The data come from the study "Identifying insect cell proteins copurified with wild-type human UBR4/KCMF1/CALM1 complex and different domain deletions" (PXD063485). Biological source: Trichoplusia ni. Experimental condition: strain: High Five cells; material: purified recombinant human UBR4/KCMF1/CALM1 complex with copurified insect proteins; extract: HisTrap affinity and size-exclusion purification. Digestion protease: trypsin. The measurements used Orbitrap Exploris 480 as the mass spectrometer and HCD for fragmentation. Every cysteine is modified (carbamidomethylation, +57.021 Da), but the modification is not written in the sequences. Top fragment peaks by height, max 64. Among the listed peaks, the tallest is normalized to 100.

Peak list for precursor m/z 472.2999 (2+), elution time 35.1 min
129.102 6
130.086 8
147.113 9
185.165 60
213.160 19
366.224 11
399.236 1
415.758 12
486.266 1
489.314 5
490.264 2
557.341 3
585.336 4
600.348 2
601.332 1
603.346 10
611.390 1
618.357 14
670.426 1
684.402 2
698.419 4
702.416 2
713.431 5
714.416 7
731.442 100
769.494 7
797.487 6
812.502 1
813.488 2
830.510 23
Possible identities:
1. LVLERSVK - firm
Mods: none
Chemical formula: C42H78N12O12
Precursor error: -1.0 ppm
Backbone bonds with an ion: 7 of 7
Observed mass: 942.585 Da
Order not shown by the fragments: none
Annotated peaks:
  147.113 y1
  489.314 y4
  618.357 y5
  731.442 y6
  366.224 y6 2+
  830.510 y7
  415.758 y7 2+
  213.160 b2
  611.390 b5
  698.419 b6
  797.487 b7
  129.102 y1-H2O
  130.086 y1-NH3
  600.348 y5-H2O
  601.332 y5-NH3
  713.431 y6-H2O
  714.416 y6-NH3
  812.502 y7-H2O
  813.488 y7-NH3
  185.165 a2
  670.426 a6
  769.494 a7
  399.236 LER internal
  486.266 LERS internal